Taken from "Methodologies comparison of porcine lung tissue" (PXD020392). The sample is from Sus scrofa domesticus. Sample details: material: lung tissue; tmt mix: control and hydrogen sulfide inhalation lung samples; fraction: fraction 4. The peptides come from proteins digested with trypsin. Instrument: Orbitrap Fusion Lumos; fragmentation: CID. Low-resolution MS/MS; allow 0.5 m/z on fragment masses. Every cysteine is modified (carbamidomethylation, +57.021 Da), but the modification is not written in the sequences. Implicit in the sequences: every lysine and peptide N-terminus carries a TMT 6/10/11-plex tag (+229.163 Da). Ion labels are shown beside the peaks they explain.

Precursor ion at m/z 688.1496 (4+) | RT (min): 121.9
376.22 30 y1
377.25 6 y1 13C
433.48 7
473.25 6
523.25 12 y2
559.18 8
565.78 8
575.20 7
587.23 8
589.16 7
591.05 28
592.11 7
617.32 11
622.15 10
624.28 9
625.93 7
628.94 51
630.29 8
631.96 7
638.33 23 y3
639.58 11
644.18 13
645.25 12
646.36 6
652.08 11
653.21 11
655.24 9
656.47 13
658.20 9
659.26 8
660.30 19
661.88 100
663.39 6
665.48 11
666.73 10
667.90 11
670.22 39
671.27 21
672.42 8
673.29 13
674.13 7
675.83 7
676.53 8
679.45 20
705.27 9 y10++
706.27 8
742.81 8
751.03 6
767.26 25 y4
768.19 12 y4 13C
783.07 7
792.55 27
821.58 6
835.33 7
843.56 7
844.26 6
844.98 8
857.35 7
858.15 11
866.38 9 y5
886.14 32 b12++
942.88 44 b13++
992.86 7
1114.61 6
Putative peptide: LKLEVELGNMQGLVEDFK 0.99
Modifications: only the fixed ones
Molecular formula: C116[13C]12H212N25[15N]3O35S
Error: -0.4 ppm
Order not fixed by the main ion series: L1-G8, N9-G12